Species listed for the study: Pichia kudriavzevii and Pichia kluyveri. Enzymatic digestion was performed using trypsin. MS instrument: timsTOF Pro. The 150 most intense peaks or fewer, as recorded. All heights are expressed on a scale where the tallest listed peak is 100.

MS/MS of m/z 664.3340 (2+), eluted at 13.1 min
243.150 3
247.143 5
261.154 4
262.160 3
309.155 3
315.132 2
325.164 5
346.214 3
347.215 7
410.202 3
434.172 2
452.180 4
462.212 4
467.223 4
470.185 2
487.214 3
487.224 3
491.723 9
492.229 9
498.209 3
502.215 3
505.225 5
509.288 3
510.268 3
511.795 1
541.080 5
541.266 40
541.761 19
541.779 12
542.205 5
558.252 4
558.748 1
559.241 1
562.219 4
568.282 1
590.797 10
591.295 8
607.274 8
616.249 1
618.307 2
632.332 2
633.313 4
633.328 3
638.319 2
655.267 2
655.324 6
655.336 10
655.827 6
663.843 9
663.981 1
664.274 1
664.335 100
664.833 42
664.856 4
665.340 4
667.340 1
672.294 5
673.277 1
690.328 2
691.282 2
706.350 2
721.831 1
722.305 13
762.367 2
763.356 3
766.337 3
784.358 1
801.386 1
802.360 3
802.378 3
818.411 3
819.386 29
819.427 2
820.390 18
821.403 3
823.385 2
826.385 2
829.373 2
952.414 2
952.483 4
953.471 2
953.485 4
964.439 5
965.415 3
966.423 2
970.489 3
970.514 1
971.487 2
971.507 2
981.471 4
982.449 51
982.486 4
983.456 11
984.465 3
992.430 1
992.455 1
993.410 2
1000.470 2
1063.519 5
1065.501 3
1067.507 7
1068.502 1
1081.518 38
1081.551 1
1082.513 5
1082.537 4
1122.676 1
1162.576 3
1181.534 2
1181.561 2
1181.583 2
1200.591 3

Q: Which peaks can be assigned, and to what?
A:
ion	m/z
y2 +NK	261.154
y4 +EN(+0.98)	505.225
y5 +K	633.313
y6 +E	762.367
y7 +G	819.386
y7^2	410.202
y8 +Y	982.449
y8^2	491.723
y9 +V	1081.518
y9^2	541.266
y10^2 +V	590.797
b2 +FV	247.143
b3 +V	346.214
b8	952.483
b9 +N(+0.98)	1067.507
b10 +N	1181.534
y4-H2O	487.214
y7-H2O	801.386
y7-NH3	802.360
y8-H2O	964.439
y8-NH3	965.415
y9-H2O	1063.519
y10-H2O	1162.576
precursor-H2O^2	655.324
precursor-NH3^2	655.827
precursor^2	664.335
int. EKEN(+0.98)	502.215
y8^2 iso1	492.229
y10^2 iso1	591.295
precursor^2 iso1	664.833
precursor^2 iso2	665.340
y7 iso1	820.390
b8 iso1	953.485
y8-NH3 iso1	966.423
y8 iso1	983.456
y8 iso2	984.465
b9 iso1	1068.502
y9 iso1	1082.513

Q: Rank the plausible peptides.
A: FVVYGEKEN(+0.98)NK - 98%